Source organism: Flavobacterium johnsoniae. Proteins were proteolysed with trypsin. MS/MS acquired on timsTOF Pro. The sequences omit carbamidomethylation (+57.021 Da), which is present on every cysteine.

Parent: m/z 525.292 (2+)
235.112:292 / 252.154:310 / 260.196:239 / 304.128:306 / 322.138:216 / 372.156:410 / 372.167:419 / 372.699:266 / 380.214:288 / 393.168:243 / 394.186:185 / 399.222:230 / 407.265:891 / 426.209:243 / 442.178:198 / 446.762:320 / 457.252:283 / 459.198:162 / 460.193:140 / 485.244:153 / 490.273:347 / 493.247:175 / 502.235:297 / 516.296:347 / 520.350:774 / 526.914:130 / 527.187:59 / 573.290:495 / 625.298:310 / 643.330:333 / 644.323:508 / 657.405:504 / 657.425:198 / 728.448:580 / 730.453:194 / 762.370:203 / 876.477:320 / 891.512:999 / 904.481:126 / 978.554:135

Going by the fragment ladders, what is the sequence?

Precursor: m/z 525.292; charge: 2+; neutral mass: 1048.569 Da.

y series | from C-terminus | start H2O + H+ (19.018):
y2 260.196: +241.178 = a gap, perhaps K + L/I
y3 407.265: +147.069 = F
y4 520.350: +113.085 = L/I
y5 657.405: +137.055 = H
y6 728.448: +71.043 = A
y7 891.512: +163.064 = Y
y8 978.554: +87.042 = S
Step from the final y ion to the whole peptide (MH+): 71.02 = A

b series, N-terminal end first, starting from the mass of a proton (1.007):
b ion 322.138: +321.131 = residues not identified by this step
b ion 643.330: +321.192 = residues not identified by this step
From the last b ion up to MH+ less water: 388.24 = residues not identified by this step

These singly charged ions give only part of the sequence: ASYAHLF[241.178]. Read L as L or I.

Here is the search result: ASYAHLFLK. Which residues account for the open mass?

LK weighs 241.179, for the gap of 241.178.
Total: 1048.571 Da calculated, 1048.569 Da from the precursor.

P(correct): 0.99
Fragment ions:
ion	m/z
y2	260.196
y3	407.265
y4	520.350
y5	657.405
y6	728.448
y7	891.512
y8	978.554
b3	322.138
b6	643.330
b3-H2O	304.128
b6-H2O	625.298
p-H2O 2+	516.296
int. YAH	372.167
int. SYAH	459.198